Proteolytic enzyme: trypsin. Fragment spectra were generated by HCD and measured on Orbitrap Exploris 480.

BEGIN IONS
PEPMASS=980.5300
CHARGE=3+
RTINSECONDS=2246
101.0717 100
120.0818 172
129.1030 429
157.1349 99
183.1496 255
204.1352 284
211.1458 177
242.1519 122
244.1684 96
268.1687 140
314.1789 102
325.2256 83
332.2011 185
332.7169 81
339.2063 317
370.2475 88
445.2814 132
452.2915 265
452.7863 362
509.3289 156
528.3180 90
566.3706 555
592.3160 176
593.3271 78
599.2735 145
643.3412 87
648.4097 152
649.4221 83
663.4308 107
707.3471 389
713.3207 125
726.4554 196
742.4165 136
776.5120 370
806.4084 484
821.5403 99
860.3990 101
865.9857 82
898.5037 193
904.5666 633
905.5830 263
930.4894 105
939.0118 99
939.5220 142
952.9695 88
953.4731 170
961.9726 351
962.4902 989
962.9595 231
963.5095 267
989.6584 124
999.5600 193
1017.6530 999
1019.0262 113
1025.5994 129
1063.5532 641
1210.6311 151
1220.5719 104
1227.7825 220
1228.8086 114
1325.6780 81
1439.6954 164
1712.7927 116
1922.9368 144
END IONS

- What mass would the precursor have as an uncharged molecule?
  From (m/z − 1.00728) × 3 we get 2938.568 Da.

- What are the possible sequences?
  LGAKPVPLQLPIGSEDNFTGVVDM(+15.99)IQGK (0.99)

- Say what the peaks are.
  101.0717 -> Q immonium, 120.0818 -> F immonium, 129.1030 -> y1-H2O, 183.1496 -> PL-CO internal, 204.1352 -> y2, 211.1458 -> PL internal, 242.1519 -> b3, 268.1687 -> PIG internal, 325.2256 -> KPV internal, 332.2011 -> y3, 339.2063 -> PLQ internal, 370.2475 -> b4, 445.2814 -> y4, 452.2915 -> PLQL internal, 452.7863 -> b9^2, 509.3289 -> b10^2, 528.3180 -> y5-CH4SO, 566.3706 -> b6, 592.3160 -> y5, 599.2735 -> PIGSED internal, 643.3412 -> y6-CH4SO, 648.4097 -> PVPLQL internal, 663.4308 -> b7, 707.3471 -> y6, 742.4165 -> y7-CH4SO, 776.5120 -> b8, 806.4084 -> y7, 898.5037 -> y9-CH4SO, 904.5666 -> b9, 930.4894 -> b18-NH3^2, 939.0118 -> b18^2, 939.5220 -> b18^2 iso1, 952.9695 -> y18-H2O^2, 953.4731 -> y18-NH3^2, 961.9726 -> y18^2, 962.4902 -> y9, 989.6584 -> a10, 999.5600 -> y10-CH4SO, 1017.6530 -> b10, 1063.5532 -> y10, 1210.6311 -> y11, 1227.7825 -> b12, 1439.6954 -> y13, 1712.7927 -> y16, 1922.9368 -> y18